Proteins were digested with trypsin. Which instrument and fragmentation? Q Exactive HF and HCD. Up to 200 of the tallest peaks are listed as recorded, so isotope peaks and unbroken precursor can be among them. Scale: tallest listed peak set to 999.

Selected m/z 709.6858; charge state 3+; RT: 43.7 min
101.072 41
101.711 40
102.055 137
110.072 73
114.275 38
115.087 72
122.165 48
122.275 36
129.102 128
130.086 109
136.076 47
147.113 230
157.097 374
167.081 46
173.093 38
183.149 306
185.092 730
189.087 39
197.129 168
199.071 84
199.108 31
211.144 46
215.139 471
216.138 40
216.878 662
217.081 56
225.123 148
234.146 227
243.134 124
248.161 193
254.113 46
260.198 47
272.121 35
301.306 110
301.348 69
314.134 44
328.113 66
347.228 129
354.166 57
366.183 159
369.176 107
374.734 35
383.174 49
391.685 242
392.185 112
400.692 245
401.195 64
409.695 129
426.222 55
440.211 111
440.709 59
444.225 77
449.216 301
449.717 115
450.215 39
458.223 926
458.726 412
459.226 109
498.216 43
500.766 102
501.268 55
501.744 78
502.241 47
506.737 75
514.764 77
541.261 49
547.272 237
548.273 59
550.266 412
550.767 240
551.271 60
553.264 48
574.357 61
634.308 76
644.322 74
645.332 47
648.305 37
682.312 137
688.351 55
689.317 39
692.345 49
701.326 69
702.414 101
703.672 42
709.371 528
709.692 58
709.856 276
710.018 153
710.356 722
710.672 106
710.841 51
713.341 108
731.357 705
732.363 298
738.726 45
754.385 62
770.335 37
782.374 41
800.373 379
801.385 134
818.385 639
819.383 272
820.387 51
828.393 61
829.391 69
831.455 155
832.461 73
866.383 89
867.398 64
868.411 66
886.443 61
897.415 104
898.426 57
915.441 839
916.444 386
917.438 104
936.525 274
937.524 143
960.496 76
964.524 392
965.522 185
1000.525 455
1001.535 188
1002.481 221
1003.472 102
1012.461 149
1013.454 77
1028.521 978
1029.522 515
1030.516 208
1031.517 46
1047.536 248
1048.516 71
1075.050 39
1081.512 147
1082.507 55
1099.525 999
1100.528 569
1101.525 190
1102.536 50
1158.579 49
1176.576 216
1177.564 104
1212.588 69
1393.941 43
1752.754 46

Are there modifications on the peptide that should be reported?
Yes, it is modified: oxidation on M3.

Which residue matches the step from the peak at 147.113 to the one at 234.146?
A gap of 87.033 fits serine (S), residue mass 87.032.

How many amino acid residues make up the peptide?
Its length is 21 residues.

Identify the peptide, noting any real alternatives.
#1 VRM(+15.99)GPSSSPIPSPSPSPTDSK: confident

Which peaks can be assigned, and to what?
y1-H2O 129.102, y1-NH3 130.086, y1 147.113, internal PS-CO 157.097, internal PS-H2O 167.081, internal PI-CO 183.149, internal PS 185.092, internal TD-CO 189.087, internal TD-H2O 199.071, internal PT 199.108, internal PI 211.144, y2-H2O 216.138, internal TD 217.081, y2 234.146, internal PTD 314.134, b7(2+) 366.183, internal PSPS 369.176, b8-H2O(2+) 400.692, b8-H2O(2+) iso1 401.195, b8(2+) 409.695, b9-H2O(2+) 449.216, b9-H2O(2+) iso1 449.717, b9-H2O(2+) iso2 450.215, b9(2+) 458.223, b9(2+) iso1 458.726, b9(2+) iso2 459.226, y10(2+) 501.744, y10(2+) iso1 502.241, b10(2+) 514.764, y11-H2O(2+) 541.261, y5 547.272, y5 iso1 548.273, y11(2+) 550.266, y11(2+) iso1 550.767, y11(2+) iso2 551.271, internal PSPSPS 553.264, y6 634.308, b6 644.322, prec-CH4SO(3+) 688.351, prec-H2O(3+) 703.672, prec(3+) 709.692, b7-H2O 713.341, b7 731.357, b7 iso1 732.363, b8-CH4SO 754.385, b16-NH3(2+) 782.374, b8-H2O 800.373, b8 818.385, b8 iso1 819.383, b8 iso2 820.387, b9-H2O 897.415, b9-H2O iso1 898.426, b9 915.441, b9 iso1 916.444, b10-CH4SO 964.524, b10-CH4SO iso1 965.522, a10 1000.525, a10 iso1 1001.535, y10 1002.481, b10 1028.521, b10 iso1 1029.522, b10 iso2 1030.516, b10 iso3 1031.517, y11-H2O 1081.512, y11-H2O iso1 1082.507, y11 1099.525, y11 iso1 1100.528, y11 iso2 1101.525, y11 iso3 1102.536, b12 1212.588
Likely co-fragmented peptide: EIESEEQNLVTK/2 at m/z 709.85, with b2 243.134, y2 248.161, y3 347.228, y5 574.357, y6 702.414, y7 831.455, y9 1047.536, y10 1176.576